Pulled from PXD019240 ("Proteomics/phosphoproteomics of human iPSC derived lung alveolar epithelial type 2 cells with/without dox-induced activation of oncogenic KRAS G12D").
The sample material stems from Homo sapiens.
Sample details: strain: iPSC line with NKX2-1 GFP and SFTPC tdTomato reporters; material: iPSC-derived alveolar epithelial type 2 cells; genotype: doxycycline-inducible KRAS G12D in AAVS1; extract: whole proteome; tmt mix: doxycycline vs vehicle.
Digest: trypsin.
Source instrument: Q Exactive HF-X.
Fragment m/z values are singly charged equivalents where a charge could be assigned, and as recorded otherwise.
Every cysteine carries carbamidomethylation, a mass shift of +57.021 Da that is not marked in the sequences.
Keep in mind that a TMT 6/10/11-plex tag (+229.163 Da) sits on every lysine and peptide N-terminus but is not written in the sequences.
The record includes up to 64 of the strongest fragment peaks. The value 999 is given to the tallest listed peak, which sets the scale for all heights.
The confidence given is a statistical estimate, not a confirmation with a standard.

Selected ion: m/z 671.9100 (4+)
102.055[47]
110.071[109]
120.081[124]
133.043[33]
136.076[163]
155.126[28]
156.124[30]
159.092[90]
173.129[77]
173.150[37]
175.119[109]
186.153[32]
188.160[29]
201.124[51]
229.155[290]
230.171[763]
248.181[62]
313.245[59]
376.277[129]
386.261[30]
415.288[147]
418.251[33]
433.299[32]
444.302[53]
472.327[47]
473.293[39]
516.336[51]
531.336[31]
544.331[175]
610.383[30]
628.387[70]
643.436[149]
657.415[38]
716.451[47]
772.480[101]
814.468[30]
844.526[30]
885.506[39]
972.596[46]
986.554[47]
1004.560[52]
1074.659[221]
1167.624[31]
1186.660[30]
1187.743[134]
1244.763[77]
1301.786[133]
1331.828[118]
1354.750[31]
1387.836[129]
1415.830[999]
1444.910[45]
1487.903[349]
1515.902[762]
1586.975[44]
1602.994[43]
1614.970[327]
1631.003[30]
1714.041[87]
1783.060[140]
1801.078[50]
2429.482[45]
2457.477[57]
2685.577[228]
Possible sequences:
#1 STLGEKLGGNVVVSLEGKPL	0.99
Mods: only the fixed ones
Calculated mass: 2683.6093 Da
Error: +0.6 ppm
Intensity explained: 44%
Bond coverage: 11 of 19
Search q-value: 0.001
Source protein: Cofilin-2 (CFL2, Q9Y281)
Residues: 147-166
Organism: Homo sapiens
Measured neutral mass: 2683.611 Da
Peaks accounted for:
mz,ion
229.155,y2
643.436,y4
772.480,y5
972.596,y7
418.251,b2
531.336,b3
1074.659,b6
1187.743,b7
1244.763,b8
1301.786,b9
1415.830,b10
1387.836,a10
544.331,internal-GEK
657.415,internal-LGEK
102.055,imm(E)
230.171,intact tag